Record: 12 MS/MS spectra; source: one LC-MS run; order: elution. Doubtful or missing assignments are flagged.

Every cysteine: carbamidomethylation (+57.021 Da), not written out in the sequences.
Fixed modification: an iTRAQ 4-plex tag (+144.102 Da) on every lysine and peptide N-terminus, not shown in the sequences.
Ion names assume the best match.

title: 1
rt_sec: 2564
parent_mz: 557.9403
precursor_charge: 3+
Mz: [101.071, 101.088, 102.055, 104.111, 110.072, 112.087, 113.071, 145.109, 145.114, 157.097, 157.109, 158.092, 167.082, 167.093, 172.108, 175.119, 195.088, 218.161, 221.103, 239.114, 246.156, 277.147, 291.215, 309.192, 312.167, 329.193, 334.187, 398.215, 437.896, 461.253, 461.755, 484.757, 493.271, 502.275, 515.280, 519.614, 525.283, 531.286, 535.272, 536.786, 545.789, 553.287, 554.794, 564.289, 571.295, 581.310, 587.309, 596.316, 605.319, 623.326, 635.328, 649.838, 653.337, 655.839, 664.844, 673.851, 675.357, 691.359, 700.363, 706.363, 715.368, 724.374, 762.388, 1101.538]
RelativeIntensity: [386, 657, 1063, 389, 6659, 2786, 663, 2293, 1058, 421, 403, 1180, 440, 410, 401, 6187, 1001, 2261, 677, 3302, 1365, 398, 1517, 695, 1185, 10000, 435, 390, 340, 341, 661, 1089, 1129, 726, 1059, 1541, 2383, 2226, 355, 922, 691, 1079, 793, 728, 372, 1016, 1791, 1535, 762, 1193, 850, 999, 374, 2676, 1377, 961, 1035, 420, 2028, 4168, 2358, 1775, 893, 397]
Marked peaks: 110.072 -> imm. H | 112.087 -> imm. R-NH3 | 145.109 -> intact tag | 157.109 -> y1-H2O | 158.092 -> y1-NH3 | 175.119 -> y1 | 218.161 -> a1 | 221.103 -> int. HT-H2O | 239.114 -> int. HT | 246.156 -> b1 | 277.147 -> b4-H2O++ | 312.167 -> y3-NH3 | 329.193 -> y3 | 398.215 -> y4-H3PO4 | 461.253 -> b7++ | 502.275 -> y10-H3PO4++ | 525.283 -> prec-H3PO4+++ | 536.786 -> b9-NH3++ | 545.789 -> y11-H3PO4++ | 553.287 -> b4-H2O | 571.295 -> b4 | 596.316 -> y12-H3PO4++ | 623.326 -> b11-H3PO4++ | 653.337 -> y7-H3PO4 | 664.844 -> y13-H3PO4++ | 700.363 -> b13-H3PO4++
Potential peptides: {"THTSPPRAPSS[Phospho]PGR": 0.95}
Precursor mass error: -1.3 ppm | Share of listed intensity explained: 57% | From protein: Hepatic and glial cell adhesion molecule (Hepacam, Q640R3) | Residues: 376-389 | Taxon: Mus musculus | Precursor neutral mass: 1670.799 Da | Stretches of unproven order: H2-S4, P5-R7, A8-S11, P12-G13

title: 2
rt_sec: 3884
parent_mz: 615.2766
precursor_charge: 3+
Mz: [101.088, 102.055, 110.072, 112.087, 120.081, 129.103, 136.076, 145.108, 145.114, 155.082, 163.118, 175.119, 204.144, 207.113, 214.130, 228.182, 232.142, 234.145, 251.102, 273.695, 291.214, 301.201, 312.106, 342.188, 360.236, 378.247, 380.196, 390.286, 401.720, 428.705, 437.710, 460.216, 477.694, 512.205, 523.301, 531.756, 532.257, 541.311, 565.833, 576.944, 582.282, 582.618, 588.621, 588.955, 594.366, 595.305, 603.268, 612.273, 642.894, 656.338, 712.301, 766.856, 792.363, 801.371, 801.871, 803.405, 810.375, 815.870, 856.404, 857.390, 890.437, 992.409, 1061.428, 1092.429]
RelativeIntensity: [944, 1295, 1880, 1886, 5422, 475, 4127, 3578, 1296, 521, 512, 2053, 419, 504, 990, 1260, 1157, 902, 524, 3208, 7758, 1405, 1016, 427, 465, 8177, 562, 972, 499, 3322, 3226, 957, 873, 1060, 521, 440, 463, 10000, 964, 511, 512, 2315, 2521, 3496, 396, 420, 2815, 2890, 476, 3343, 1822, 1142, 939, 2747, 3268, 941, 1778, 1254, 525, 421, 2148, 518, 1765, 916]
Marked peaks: 102.055 -> imm. E | 112.087 -> imm. R-NH3 | 120.081 -> imm. F | 136.076 -> imm. Y | 145.108 -> intact tag | 251.102 -> int. YS | 291.214 -> y1 | 312.106 -> b1 | 342.188 -> b2-H3PO4 | 360.236 -> y2-H2O | 378.247 -> y2 | 428.705 -> b6-H3PO4++ | 477.694 -> b6++ | 512.205 -> b7-H2O++ | 523.301 -> y3-H2O | 541.311 -> y3 | 582.618 -> prec-H3PO4+++ | 603.268 -> b9-H3PO4++ | 656.338 -> y4 | 766.856 -> y11++ | 803.405 -> y5 | 856.404 -> b6-H3PO4 | 890.437 -> y6
Potential peptides: {"S[Phospho]QNREDSFDYSK": 0.98}
Precursor mass error: +2.7 ppm | Share of listed intensity explained: 55% | From protein: Tight junction protein 2 (Tjp2, Q9Z0U1) | Residues: 982-993 | Taxon: Mus musculus | Precursor neutral mass: 1842.808 Da | Stretches of unproven order: Q2-D6

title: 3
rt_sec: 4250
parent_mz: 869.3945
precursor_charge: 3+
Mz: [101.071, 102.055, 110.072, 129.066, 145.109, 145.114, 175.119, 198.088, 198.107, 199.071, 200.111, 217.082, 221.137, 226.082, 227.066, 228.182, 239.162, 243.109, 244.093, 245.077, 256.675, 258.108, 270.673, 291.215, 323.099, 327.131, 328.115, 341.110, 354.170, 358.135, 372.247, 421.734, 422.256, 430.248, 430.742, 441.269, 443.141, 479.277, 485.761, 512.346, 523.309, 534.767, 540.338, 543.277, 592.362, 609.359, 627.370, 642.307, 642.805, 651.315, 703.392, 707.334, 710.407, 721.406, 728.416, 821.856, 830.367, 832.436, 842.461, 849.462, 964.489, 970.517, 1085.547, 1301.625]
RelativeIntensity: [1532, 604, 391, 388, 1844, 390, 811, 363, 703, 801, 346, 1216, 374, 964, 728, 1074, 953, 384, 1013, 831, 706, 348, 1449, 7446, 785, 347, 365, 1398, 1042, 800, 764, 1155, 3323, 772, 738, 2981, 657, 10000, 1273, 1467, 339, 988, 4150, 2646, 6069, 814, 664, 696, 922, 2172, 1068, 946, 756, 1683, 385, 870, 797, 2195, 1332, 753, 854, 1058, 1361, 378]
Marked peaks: 101.071 -> imm. Q | 102.055 -> imm. E | 145.109 -> intact tag | 199.071 -> int. DT-H2O | 217.082 -> int. DT | 221.137 -> b3-H3PO4++ | 227.066 -> int. DE-H2O | 243.109 -> int. NQ | 244.093 -> int. QD | 245.077 -> int. DE | 258.108 -> int. QE | 270.673 -> b4-H3PO4++ | 291.215 -> y1 | 354.170 -> b5-H2O++ | 358.135 -> int. NQD | 372.247 -> b2 | 421.734 -> b7-H3PO4++ | 422.256 -> y2 | 441.269 -> b3-H3PO4 | 479.277 -> y3 | 485.761 -> b8-H3PO4++ | 540.338 -> b4-H3PO4 | 543.277 -> b9-H3PO4++ | 592.362 -> y4 | 627.370 -> b5-H3PO4 | 651.315 -> b11-H3PO4++ | 703.392 -> y5-H2O | 707.334 -> b5-H2O | 721.406 -> y5 | 728.416 -> b6-H3PO4 | 830.367 -> b14-H3PO4++ | 832.436 -> y6-NH3 | 842.461 -> b7-H3PO4 | 849.462 -> y6 | 964.489 -> y7 | 970.517 -> b8-H3PO4 | 1085.547 -> b9-H3PO4 | 1301.625 -> b11-H3PO4
Potential peptides: {"RAS[Phospho]VSTNQDTDENDQELGMK": 0.99}
Precursor mass error: +1.8 ppm | Share of listed intensity explained: 78% | From protein: 182 kDa tankyrase-1-binding protein (Tnks1bp1, P58871) | Residues: 885-904 | Taxon: Mus musculus | Precursor neutral mass: 2605.162 Da | Stretches of unproven order: R1-A2, S3-N13

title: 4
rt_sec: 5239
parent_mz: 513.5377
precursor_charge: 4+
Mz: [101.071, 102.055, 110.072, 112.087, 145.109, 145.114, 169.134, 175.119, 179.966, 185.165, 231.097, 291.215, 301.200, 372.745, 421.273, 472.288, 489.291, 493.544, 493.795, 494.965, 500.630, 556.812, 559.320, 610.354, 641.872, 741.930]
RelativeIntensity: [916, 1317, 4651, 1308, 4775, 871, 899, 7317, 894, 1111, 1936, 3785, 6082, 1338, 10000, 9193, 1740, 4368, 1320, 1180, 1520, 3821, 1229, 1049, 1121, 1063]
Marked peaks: 101.071 -> imm. Q | 112.087 -> imm. R-NH3 | 145.109 -> intact tag | 175.119 -> y1 | 372.745 -> y5++ | 421.273 -> y6++ | 472.288 -> b3 | 556.812 -> b9-H3PO4++ | 559.320 -> b4
Potential peptides: {"LVDSLSQRS[Phospho]PKPSLR": 0.80, "LVDSLS[Phospho]QRSPKPSLR": 0.10}
Positional isomers that this scan does not fully resolve.
From protein: Septin-9 (Septin9, Q80UG5) | Residues: 77-91 | Taxon: Mus musculus | Precursor neutral mass: 2050.122 Da

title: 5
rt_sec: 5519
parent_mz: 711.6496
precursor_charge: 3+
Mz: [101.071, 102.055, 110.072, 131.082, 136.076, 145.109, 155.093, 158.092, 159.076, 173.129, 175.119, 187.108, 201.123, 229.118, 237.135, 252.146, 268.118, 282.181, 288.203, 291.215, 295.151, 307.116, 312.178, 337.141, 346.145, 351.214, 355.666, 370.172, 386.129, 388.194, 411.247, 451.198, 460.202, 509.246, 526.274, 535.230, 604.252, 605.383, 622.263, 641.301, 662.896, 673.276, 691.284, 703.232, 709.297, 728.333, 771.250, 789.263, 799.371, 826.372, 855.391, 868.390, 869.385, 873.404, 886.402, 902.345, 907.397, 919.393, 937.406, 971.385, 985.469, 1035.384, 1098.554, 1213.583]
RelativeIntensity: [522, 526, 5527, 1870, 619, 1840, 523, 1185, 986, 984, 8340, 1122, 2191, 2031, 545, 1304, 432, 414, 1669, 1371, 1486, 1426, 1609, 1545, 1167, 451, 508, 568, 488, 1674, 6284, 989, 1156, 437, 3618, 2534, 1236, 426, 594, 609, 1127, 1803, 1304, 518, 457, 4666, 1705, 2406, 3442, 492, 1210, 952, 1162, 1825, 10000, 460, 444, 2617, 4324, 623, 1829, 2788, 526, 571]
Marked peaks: 110.072 -> imm. H | 131.082 -> int. SA-CO | 145.109 -> intact tag | 158.092 -> y1-NH3 | 159.076 -> int. SA | 173.129 -> int. SI-CO | 175.119 -> y1 | 187.108 -> int. VS | 201.123 -> int. SI | 229.118 -> int. ID | 237.135 -> int. VH | 295.151 -> y2-NH3 | 312.178 -> y2 | 355.666 -> y6-H2O++ | 388.194 -> b3-H3PO4 | 411.247 -> y3 | 509.246 -> y4-NH3 | 526.274 -> y4 | 535.230 -> b4-H3PO4 | 622.263 -> b5-H3PO4 | 641.301 -> y5 | 709.297 -> b6-H3PO4 | 728.333 -> y6 | 789.263 -> b6-H2O | 799.371 -> y7 | 868.390 -> y8-H2O | 886.402 -> y8 | 902.345 -> b7-H2O | 937.406 -> b8-H3PO4 | 971.385 -> b8-CH4SO | 985.469 -> y9 | 1035.384 -> b8 | 1098.554 -> y10 | 1213.583 -> y11
Potential peptides: {"SS[Phospho]SM[Oxidation]SSIDLVSASDDVHR": 0.35, "SSS[Phospho]M[Oxidation]SSIDLVSASDDVHR": 0.30, "S[Phospho]SSM[Oxidation]SSIDLVSASDDVHR": 0.30}
Positional isomers that this scan does not fully resolve.
From protein: Ceramide transfer protein (Cert1, Q9EQG9) | Residues: 375-392 | Taxon: Mus musculus | Precursor neutral mass: 2131.927 Da

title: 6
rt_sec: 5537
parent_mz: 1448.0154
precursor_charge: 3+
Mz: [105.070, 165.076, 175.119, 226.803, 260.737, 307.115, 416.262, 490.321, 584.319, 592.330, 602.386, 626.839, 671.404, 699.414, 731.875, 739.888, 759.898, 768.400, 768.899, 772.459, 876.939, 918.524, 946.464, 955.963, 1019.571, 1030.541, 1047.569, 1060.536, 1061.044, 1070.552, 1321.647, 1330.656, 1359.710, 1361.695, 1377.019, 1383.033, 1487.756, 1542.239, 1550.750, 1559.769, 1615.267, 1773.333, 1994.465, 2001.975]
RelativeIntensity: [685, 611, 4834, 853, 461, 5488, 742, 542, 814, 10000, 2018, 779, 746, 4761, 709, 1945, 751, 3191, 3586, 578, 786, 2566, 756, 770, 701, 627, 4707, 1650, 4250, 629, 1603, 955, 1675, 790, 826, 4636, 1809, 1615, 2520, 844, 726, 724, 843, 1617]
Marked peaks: 175.119 -> y1 | 416.262 -> y4 | 592.330 -> y12++ | 602.386 -> b3 | 626.839 -> y13-H3PO4++ | 671.404 -> b4-H2O | 699.414 -> y7 | 739.888 -> y15-H3PO4++ | 768.400 -> y16-H3PO4++ | 768.899 -> y16-H3PO4++ isotope | 772.459 -> b5-H2O | 918.524 -> b6 | 1019.571 -> a7 | 1030.541 -> b7-NH3 | 1047.569 -> b7 | 1060.536 -> y22-H3PO4++ | 1359.710 -> b10 | 1487.756 -> b11 | 1773.333 -> b33-H3PO4++
Potential peptides: {"KANSTQEPSQQPASSGAS[Phospho]PLSASEGPES[Phospho]PGSSRPSVAGLR": 0.65, "KANSTQEPSQQPAS[Phospho]SGASPLSASEGPES[Phospho]PGSSRPSVAGLR": 0.10, "KANSTQEPSQQPASS[Phospho]GASPLSASEGPES[Phospho]PGSSRPSVAGLR": 0.10}
Positional isomers that this scan does not fully resolve.
From protein: PDZ and LIM domain protein 5 (Pdlim5, Q8CI51) | Residues: 305-344 | Taxon: Mus musculus | Precursor neutral mass: 4341.024 Da

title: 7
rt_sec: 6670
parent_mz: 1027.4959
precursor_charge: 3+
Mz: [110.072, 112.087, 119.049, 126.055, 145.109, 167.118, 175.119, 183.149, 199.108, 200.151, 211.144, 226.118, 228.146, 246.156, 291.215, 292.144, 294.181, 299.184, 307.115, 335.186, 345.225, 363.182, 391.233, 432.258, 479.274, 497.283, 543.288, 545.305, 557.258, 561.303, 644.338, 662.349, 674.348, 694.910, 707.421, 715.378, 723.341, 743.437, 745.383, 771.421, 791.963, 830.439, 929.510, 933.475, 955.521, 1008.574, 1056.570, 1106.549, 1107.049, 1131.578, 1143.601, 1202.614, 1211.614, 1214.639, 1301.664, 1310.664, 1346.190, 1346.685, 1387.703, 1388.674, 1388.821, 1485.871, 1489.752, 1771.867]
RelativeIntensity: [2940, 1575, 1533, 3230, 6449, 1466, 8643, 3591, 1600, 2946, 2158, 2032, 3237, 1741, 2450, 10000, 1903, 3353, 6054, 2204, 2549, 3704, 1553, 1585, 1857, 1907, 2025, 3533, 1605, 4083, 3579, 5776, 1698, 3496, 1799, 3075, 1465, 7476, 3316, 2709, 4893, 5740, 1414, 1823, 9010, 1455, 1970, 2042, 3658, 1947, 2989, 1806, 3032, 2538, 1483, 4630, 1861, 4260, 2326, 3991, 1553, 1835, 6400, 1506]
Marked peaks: 112.087 -> imm. R-NH3 | 145.109 -> intact tag | 175.119 -> y1 | 292.144 -> b1 | 299.184 -> b2-CH4SO | 335.186 -> a2 | 363.182 -> b2 | 497.283 -> b4-CH4SO | 545.305 -> y4 | 674.348 -> y5 | 707.421 -> b6-CH4SO | 745.383 -> y6 | 771.421 -> b6 | 955.521 -> y8 | 1056.570 -> y9 | 1106.549 -> y21-H3PO4++ | 1107.049 -> y21-H3PO4++ isotope | 1143.601 -> y10 | 1211.614 -> y23-H3PO4++ | 1214.639 -> y11 | 1310.664 -> y25-H3PO4++ | 1346.190 -> y26-H3PO4++ | 1346.685 -> y26-H3PO4++ isotope | 1489.752 -> y14
Potential peptides: {"M[Oxidation]APTPIPTRS[Phospho]PSDSSTASTPIAEQIER": 0.55, "M[Oxidation]APTPIPT[Phospho]RSPSDSSTASTPIAEQIER": 0.20, "M[Oxidation]APTPIPTRSPS[Phospho]DSSTASTPIAEQIER": 0.20}
Positional isomers that this scan does not fully resolve.
From protein: Drebrin (Dbn1, Q9QXS6) | Residues: 376-402 | Taxon: Mus musculus | Precursor neutral mass: 3079.466 Da

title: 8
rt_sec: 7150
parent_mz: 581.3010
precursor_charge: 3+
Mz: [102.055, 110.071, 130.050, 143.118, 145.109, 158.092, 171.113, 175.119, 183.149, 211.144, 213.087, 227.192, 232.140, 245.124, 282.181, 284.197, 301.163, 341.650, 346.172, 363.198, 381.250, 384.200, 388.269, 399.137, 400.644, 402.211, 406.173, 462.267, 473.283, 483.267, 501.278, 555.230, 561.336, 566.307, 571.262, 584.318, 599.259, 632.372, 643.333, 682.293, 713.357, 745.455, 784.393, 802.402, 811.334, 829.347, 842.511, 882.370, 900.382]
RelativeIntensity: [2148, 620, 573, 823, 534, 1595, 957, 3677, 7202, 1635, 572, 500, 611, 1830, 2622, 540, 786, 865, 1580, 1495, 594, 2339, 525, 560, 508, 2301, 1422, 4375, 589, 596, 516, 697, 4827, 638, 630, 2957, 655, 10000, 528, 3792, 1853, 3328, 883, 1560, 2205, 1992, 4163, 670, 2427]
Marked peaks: 102.055 -> imm. E | 143.118 -> int. AV-CO | 145.109 -> intact tag | 158.092 -> y1-NH3 | 171.113 -> int. AV | 175.119 -> y1 | 183.149 -> int. PI-CO | 211.144 -> int. PI | 232.140 -> b1 | 245.124 -> y2-NH3 | 282.181 -> int. API | 284.197 -> int. IAV | 301.163 -> b2-H3PO4 | 346.172 -> y3-NH3 | 363.198 -> y3 | 381.250 -> int. PIAV | 399.137 -> b2 | 402.211 -> b3-H3PO4 | 462.267 -> y4 | 501.278 -> b4-H3PO4 | 561.336 -> y5 | 571.262 -> a4 | 599.259 -> b4 | 632.372 -> y6 | 682.293 -> b5-H2O | 745.455 -> y7 | 802.402 -> b7-H3PO4 | 811.334 -> b6-H2O | 829.347 -> b6 | 842.511 -> y8 | 882.370 -> b7-H2O | 900.382 -> b7
Potential peptides: {"SS[Phospho]TVTEAPIAVVTSR": 0.85, "SST[Phospho]VTEAPIAVVTSR": 0.10}
Positional isomers that this scan does not fully resolve.
Precursor mass error: +1.8 ppm | Share of listed intensity explained: 81% | From protein: Serine/threonine-protein kinase Nek9 (Nek9, Q8K1R7) | Residues: 331-345 | Taxon: Mus musculus | Precursor neutral mass: 1740.881 Da | Stretches of unproven order: T3-V4, T5-E6, T13-S14

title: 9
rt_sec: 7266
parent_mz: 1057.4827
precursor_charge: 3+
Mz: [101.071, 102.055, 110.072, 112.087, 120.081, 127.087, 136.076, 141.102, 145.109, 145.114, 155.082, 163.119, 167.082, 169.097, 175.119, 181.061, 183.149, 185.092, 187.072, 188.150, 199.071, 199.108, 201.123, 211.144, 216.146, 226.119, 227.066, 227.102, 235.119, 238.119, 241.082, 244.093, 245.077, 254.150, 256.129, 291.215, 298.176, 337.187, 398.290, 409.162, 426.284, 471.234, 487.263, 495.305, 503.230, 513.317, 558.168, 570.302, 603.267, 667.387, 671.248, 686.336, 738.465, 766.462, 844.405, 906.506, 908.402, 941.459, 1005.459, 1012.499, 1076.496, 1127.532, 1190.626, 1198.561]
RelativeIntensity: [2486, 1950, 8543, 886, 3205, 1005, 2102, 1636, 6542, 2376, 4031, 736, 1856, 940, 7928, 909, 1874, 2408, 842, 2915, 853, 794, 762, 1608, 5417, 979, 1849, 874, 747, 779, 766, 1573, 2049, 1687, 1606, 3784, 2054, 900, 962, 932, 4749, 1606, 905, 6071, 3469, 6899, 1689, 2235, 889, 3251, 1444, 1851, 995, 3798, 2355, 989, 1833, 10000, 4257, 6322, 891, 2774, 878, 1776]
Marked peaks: 102.055 -> imm. E | 110.072 -> imm. H | 112.087 -> imm. R-NH3 | 120.081 -> imm. F | 127.087 -> int. PG-CO | 141.102 -> int. AP-CO | 145.109 -> intact tag | 155.082 -> int. PG | 167.082 -> int. SP-H2O | 169.097 -> int. AP | 175.119 -> y1 | 183.149 -> int. PL-CO | 185.092 -> int. SP | 187.072 -> int. DA | 188.150 -> a1 | 201.123 -> int. LS | 211.144 -> int. PL | 216.146 -> b1 | 226.119 -> int. APG | 227.066 -> int. DE-H2O | 238.119 -> int. PGT-H2O | 245.077 -> int. DE | 254.150 -> int. PGV | 256.129 -> int. PGT | 298.176 -> int. PLS | 398.290 -> a3 | 426.284 -> b3 | 471.234 -> y9-CH4SO++ | 495.305 -> b4-H2O | 503.230 -> y9++ | 513.317 -> b4 | 603.267 -> y5 | 667.387 -> b6 | 686.336 -> y6-CH4SO | 738.465 -> a7 | 766.462 -> b7 | 844.405 -> y8-CH4SO | 908.402 -> y8 | 941.459 -> y9-CH4SO | 1005.459 -> y9 | 1012.499 -> y10-CH4SO | 1076.496 -> y10 | 1198.561 -> y12-CH4SO
Potential peptides: {"APLSPGVTT[Phospho]TLTDDEDAADAPGTFSM[Oxidation]GHR": 0.40, "APLSPGVT[Phospho]TTLTDDEDAADAPGTFSM[Oxidation]GHR": 0.30, "APLSPGVTTT[Phospho]LTDDEDAADAPGTFSM[Oxidation]GHR": 0.15}
Positional isomers that this scan does not fully resolve.
From protein: Coiled-coil domain-containing protein 9B (Ccdc9b, A3KGF9) | Residues: 135-163 | Taxon: Mus musculus | Precursor neutral mass: 3169.426 Da

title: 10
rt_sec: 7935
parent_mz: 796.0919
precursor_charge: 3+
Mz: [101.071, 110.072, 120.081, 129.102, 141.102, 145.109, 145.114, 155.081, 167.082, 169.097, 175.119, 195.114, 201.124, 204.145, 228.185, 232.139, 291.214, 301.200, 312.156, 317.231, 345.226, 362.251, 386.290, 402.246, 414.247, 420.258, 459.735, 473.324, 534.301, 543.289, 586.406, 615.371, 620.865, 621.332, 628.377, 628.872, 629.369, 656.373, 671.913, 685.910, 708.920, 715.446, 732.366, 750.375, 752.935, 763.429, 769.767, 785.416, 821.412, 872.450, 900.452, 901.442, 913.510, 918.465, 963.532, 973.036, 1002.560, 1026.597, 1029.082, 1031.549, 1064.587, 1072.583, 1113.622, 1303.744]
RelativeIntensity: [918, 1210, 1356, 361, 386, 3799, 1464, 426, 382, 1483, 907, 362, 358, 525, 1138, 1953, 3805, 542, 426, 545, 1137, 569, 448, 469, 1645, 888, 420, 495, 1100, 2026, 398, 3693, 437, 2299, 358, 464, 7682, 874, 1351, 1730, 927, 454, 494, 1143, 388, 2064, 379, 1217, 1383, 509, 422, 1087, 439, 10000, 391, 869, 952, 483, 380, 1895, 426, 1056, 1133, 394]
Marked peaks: 141.102 -> int. PA-CO | 145.109 -> intact tag | 169.097 -> int. PA | 201.124 -> int. SL | 204.145 -> a1 | 232.139 -> b1 | 291.214 -> y1 | 317.231 -> a2 | 345.226 -> b2 | 386.290 -> int. LK | 402.246 -> y2-H2O | 414.247 -> b3-H3PO4 | 420.258 -> y2 | 459.735 -> y7++ | 473.324 -> int. SLK | 534.301 -> y3 | 543.289 -> b4-H3PO4 | 586.406 -> int. SLKL | 621.332 -> y4 | 629.369 -> b9-H3PO4++ | 656.373 -> b5-H3PO4 | 685.910 -> b10-H3PO4++ | 708.920 -> y10++ | 732.366 -> y5-H2O | 750.375 -> y5 | 763.429 -> prec-H3PO4+++ | 785.416 -> b6-H3PO4 | 821.412 -> y6 | 872.450 -> b7-H3PO4 | 900.452 -> y7-H2O | 901.442 -> y7-NH3 | 918.465 -> y7 | 1029.082 -> y16-H3PO4++ | 1031.549 -> y8 | 1303.744 -> y9
Potential peptides: {"SLS[Phospho]ELESLKLPAESNEK": 0.99}
Precursor mass error: +5.6 ppm | Share of listed intensity explained: 71% | From protein: Oxysterol-binding protein 1 (Osbp, Q3B7Z2) | Residues: 236-252 | Taxon: Mus musculus | Precursor neutral mass: 2385.254 Da | Stretches of unproven order: S3-S7

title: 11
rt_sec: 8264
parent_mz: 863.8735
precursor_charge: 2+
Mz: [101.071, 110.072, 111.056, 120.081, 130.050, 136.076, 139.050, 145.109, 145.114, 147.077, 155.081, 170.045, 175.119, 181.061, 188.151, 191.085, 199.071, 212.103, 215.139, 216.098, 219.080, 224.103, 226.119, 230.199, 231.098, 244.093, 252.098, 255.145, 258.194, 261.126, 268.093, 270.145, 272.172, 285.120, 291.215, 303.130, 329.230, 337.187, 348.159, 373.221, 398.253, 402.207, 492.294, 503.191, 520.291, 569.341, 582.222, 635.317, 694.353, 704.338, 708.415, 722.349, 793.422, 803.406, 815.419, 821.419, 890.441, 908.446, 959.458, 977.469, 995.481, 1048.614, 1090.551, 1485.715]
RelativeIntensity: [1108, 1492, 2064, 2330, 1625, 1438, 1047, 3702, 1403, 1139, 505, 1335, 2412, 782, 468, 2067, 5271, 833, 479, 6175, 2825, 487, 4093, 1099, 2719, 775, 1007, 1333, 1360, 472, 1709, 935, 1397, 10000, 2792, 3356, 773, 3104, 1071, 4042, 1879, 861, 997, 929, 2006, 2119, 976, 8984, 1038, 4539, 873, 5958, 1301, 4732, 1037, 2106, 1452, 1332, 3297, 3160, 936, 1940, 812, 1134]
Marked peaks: 101.071 -> imm. Q | 120.081 -> imm. F | 130.050 -> y1-NH3 | 145.109 -> intact tag | 147.077 -> y1 | 191.085 -> int. M[Oxidation]A-CO | 216.098 -> y2-H3PO4 | 219.080 -> int. M[Oxidation]A | 230.199 -> a1 | 258.194 -> b1 | 261.126 -> int. IM[Oxidation] | 303.130 -> y3-H3PO4 | 348.159 -> int. SIM[Oxidation] | 373.221 -> b2 | 492.294 -> a3 | 520.291 -> b3 | 635.317 -> b4 | 694.353 -> a5 | 704.338 -> b5-H2O | 722.349 -> b5 | 793.422 -> a6 | 803.406 -> b6-H2O | 821.419 -> b6 | 890.441 -> b7-H2O | 908.446 -> b7 | 977.469 -> b8-H2O | 995.481 -> b8 | 1090.551 -> b9-H2O
Potential peptides: {"IDFDSVSSIM[Oxidation]ASS[Phospho]Q": 0.90, "IDFDSVSSIM[Oxidation]AS[Phospho]SQ": 0.10}
Positional isomers that this scan does not fully resolve.
Precursor mass error: +2.0 ppm | Share of listed intensity explained: 52% | From protein: Eukaryotic translation initiation factor 3 subunit K (Eif3k, Q9DBZ5) | Residues: 205-218 | Taxon: Mus musculus | Precursor neutral mass: 1725.732 Da | Stretches of unproven order: I9-S13

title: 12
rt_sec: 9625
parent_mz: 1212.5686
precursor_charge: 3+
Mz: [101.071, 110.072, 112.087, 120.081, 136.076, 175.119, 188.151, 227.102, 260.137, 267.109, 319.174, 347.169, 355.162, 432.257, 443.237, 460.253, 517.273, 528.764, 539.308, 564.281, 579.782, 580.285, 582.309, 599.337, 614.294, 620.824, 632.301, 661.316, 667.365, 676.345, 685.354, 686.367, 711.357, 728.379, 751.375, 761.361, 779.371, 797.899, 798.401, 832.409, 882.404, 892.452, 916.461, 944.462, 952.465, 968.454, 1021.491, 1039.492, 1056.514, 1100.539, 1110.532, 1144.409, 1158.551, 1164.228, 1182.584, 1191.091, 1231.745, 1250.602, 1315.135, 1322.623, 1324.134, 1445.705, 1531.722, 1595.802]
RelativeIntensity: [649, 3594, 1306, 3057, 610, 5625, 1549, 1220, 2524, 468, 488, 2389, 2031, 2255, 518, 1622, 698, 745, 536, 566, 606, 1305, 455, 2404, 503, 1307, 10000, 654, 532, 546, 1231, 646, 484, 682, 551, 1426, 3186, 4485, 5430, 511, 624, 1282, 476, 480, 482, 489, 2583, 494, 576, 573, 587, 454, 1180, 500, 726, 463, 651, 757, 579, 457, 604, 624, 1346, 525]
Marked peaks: 101.071 -> imm. Q | 110.072 -> imm. H | 112.087 -> imm. R-NH3 | 120.081 -> imm. F | 136.076 -> imm. Y | 175.119 -> y1 | 227.102 -> int. PE | 260.137 -> b1 | 267.109 -> int. EH | 319.174 -> a2 | 347.169 -> b2 | 355.162 -> int. PEQ | 432.257 -> a3 | 460.253 -> b3 | 517.273 -> b4 | 528.764 -> y11++ | 564.281 -> y12++ | 579.782 -> b9++ | 582.309 -> y6-NH3 | 599.337 -> y6 | 614.294 -> b5-H2O | 620.824 -> y13++ | 632.301 -> b5 | 661.316 -> b10++ | 676.345 -> y14-NH3++ | 711.357 -> y7-NH3 | 728.379 -> y7 | 751.375 -> a6 | 761.361 -> b6-H2O | 779.371 -> b6 | 797.899 -> y16++ | 798.401 -> y16++ isotope | 832.409 -> y17-H3PO4++ | 892.452 -> b7 | 968.454 -> y10-NH3 | 1021.491 -> b8 | 1039.492 -> y11-NH3 | 1056.514 -> y11 | 1110.532 -> y12-NH3 | 1158.551 -> b9
Potential peptides: {"DSLGDFIEHYAQLGPSS[Phospho]PEQLAAGAEEGGGPRR": 0.95}
Precursor mass error: +0.8 ppm | Share of listed intensity explained: 81% | From protein: Transcriptional regulator protein Pur-beta (Purb, O35295) | Residues: 97-129 | Taxon: Mus musculus | Precursor neutral mass: 3634.684 Da | Stretches of unproven order: A11-S17, P18-Q20, A23-E26, G28-R32

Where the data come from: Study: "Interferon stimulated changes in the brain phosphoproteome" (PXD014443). The sample analysed here came from Mus musculus. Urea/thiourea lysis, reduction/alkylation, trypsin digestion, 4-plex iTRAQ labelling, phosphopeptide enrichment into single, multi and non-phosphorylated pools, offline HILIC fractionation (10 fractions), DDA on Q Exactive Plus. Sample conditions: material: primary astrocytes; extract: singly phosphorylated peptides; fraction: 2. The proteins had been digested by trypsin.